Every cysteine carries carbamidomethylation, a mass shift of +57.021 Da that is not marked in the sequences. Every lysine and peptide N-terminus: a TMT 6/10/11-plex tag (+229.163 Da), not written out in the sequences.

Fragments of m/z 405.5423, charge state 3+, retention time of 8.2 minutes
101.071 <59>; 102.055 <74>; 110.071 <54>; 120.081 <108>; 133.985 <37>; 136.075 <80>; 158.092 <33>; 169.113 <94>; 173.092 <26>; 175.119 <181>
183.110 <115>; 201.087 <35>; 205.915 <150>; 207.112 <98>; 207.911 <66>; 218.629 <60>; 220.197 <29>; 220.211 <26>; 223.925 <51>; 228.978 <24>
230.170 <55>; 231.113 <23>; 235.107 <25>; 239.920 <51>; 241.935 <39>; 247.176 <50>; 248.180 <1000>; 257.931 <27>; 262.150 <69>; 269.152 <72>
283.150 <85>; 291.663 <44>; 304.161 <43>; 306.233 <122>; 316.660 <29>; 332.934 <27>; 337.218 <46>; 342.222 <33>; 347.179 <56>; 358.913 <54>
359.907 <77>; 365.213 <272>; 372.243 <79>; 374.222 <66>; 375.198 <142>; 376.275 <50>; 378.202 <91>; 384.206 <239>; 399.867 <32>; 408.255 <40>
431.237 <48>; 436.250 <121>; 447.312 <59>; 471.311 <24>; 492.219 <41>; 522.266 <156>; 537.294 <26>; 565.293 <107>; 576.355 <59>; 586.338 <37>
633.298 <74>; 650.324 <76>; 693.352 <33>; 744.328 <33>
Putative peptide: AAVDM[Oxidation]GYSR, fairly confident, 90%
Modifications: oxidation on M5
Theoretical neutral mass: 1213.5964 Da
Error: +7.1 ppm
Bonds covered: 5 of 8
Measured neutral mass: 1213.605 Da
Peak labels:
101.071 <59> none; 102.055 <74> none; 110.071 <54> none; 120.081 <108> none; 133.985 <37> none; 136.075 <80> imm. Y; 158.092 <33> y1-NH3; 169.113 <94> none; 173.092 <26> none; 175.119 <181> y1
183.110 <115> none; 201.087 <35> none; 205.915 <150> none; 207.112 <98> none; 207.911 <66> none; 218.629 <60> none; 220.197 <29> none; 220.211 <26> none; 223.925 <51> none; 228.978 <24> none
230.170 <55> cleaved tag; 231.113 <23> none; 235.107 <25> none; 239.920 <51> none; 241.935 <39> none; 247.176 <50> none; 248.180 <1000> none; 257.931 <27> none; 262.150 <69> y2; 269.152 <72> none
283.150 <85> none; 291.663 <44> none; 304.161 <43> none; 306.233 <122> none; 316.660 <29> none; 332.934 <27> none; 337.218 <46> none; 342.222 <33> none; 347.179 <56> none; 358.913 <54> none
359.907 <77> none; 365.213 <272> none; 372.243 <79> b2; 374.222 <66> none; 375.198 <142> none; 376.275 <50> none; 378.202 <91> none; 384.206 <239> p-CH4SO(3+); 399.867 <32> p-NH3(3+); 408.255 <40> none
431.237 <48> none; 436.250 <121> none; 447.312 <59> none; 471.311 <24> b3; 492.219 <41> none; 522.266 <156> none; 537.294 <26> none; 565.293 <107> none; 576.355 <59> none; 586.338 <37> b4
633.298 <74> none; 650.324 <76> none; 693.352 <33> none; 744.328 <33> none

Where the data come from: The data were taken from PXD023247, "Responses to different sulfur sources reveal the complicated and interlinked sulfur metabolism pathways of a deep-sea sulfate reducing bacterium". Organism(s): Oceanidesulfovibrio marinus. Sample details: run type: fraction series; strain: CS1; material: cells. The digestion used trypsin. Fragment spectra were generated by HCD and measured on Q Exactive Plus.